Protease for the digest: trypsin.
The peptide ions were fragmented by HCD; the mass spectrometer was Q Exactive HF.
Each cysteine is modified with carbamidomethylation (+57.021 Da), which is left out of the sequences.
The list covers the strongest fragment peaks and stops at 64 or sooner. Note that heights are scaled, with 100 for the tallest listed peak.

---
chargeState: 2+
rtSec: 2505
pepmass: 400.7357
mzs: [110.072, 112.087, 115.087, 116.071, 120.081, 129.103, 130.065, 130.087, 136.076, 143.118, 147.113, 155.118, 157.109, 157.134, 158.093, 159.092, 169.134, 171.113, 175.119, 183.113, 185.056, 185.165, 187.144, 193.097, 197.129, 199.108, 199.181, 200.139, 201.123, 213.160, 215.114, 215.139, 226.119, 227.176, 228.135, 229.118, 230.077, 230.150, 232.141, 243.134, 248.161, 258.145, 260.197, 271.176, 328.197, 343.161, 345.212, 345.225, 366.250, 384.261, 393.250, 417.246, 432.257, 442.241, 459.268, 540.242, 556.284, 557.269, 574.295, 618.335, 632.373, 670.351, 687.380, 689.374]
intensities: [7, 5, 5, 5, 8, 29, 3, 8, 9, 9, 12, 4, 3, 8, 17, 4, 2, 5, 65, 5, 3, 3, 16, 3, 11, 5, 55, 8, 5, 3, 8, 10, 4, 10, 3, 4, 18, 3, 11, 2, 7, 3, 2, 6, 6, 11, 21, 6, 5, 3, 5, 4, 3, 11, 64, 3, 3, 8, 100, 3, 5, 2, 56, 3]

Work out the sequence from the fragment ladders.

The precursor has m/z 400.7357 and charge 2+, which gives a neutral mass of 799.457 Da.

With water plus a proton (19.018) as the starting point, the y ladder from the C-terminus reads:
y1 175.119: +156.101 = R
y2 232.141: +57.022 = G
y3 345.225: +113.084 = L/I
y4 459.268: +114.043 = N
y5 574.295: +115.027 = D
y6 687.380: +113.085 = L/I
Remainder from the last y ion to MH+: 113.08 = L/I

Sequence matched: ILDNLGR (theoretical mass 799.455 Da). Caveat: nothing in these steps tells L from I.

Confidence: very strong
Assignments:
  175.12 y1
  232.14 y2
  345.23 y3
  459.27 y4
  574.30 y5
  687.38 y6
  227.18 b2
  157.11 y1-H2O
  158.09 y1-NH3
  215.11 y2-NH3
  328.20 y3-NH3
  442.24 y4-NH3
  556.28 y5-H2O
  557.27 y5-NH3
  670.35 y6-NH3
  199.18 a2
  143.12 int. LG-CO
  171.11 int. LG
  200.14 int. NL-CO
  201.12 int. LD-CO
  228.14 int. NL
  229.12 int. LD
  230.08 int. DN
  343.16 int. LDN
  112.09 R-NH3 immonium